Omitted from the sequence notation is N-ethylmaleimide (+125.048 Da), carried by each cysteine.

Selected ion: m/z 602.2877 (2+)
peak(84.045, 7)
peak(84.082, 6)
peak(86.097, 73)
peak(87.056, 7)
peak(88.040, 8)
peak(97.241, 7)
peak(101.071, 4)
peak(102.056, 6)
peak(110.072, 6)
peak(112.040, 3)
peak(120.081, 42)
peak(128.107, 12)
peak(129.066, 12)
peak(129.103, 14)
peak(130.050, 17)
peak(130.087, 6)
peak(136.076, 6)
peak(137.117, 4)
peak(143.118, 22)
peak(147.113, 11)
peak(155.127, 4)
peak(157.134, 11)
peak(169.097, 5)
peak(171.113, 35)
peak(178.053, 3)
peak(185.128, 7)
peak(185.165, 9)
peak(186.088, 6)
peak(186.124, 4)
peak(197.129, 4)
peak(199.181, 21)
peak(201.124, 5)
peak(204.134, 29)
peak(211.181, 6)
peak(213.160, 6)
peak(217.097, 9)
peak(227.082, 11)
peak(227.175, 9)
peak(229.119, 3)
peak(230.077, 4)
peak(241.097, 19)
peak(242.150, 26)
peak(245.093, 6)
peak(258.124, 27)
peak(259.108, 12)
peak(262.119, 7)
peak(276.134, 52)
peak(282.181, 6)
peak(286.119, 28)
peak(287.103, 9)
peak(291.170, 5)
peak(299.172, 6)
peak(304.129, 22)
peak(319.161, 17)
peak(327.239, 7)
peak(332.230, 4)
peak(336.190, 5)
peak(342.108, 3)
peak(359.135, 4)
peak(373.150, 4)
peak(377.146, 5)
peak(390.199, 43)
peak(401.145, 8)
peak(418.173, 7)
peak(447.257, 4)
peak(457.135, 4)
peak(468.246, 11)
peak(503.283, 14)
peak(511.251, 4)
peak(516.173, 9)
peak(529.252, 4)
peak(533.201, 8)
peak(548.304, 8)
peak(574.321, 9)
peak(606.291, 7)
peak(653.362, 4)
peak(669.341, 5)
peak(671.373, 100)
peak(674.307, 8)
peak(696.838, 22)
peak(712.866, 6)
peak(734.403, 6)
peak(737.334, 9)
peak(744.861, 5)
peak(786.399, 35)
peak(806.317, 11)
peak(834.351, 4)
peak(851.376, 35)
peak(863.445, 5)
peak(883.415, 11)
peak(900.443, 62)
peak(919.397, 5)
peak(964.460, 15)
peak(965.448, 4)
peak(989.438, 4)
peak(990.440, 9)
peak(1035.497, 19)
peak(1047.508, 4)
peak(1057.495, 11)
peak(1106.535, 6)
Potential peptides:
* (+42.01)-NFNDPAIADGK (uncertain, 40%)
Neutral mass: 1202.561 Da
Fragment assignments:
mz,ion
671.37,y7
86.10,imm L/I
900.44,y9
276.13,a2
390.20,y4
120.08,imm F
786.40,y8
204.13,y2
286.12,b2-H2O
304.13,b2
319.16,y3
503.28,y5
129.10,y1-H2O
129.07,a1
157.13,int. AI-CO
147.11,y1
883.42,y9-NH3
468.25,int. PAIAD
516.17,b4-NH3
287.10,b2-NH3
574.32,y6
533.20,b4
88.04,imm D
401.15,b3-NH3
262.12,int. FN
87.06,imm N
418.17,b3
185.13,int. AI
84.08,imm K-NH3
282.18,int. PAI
130.09,y1-NH3
169.10,int. PA
377.15,int. FND
336.19,y7(2+)
653.36,y7-H2O
230.08,int. ND
1047.51,y10
186.12,y2-H2O

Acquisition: The sample originates from Drosophila melanogaster. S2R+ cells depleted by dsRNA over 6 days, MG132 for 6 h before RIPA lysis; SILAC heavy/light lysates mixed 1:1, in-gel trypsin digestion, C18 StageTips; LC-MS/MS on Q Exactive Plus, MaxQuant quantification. Conditions of this sample: strain: S2R+; material: cells; silac mix: Hakai knockdown (heavy) vs lacZ control knockdown (light), forward. Protein cleavage by trypsin. The peptide ions were fragmented by HCD; the mass spectrometer was Q Exactive Plus.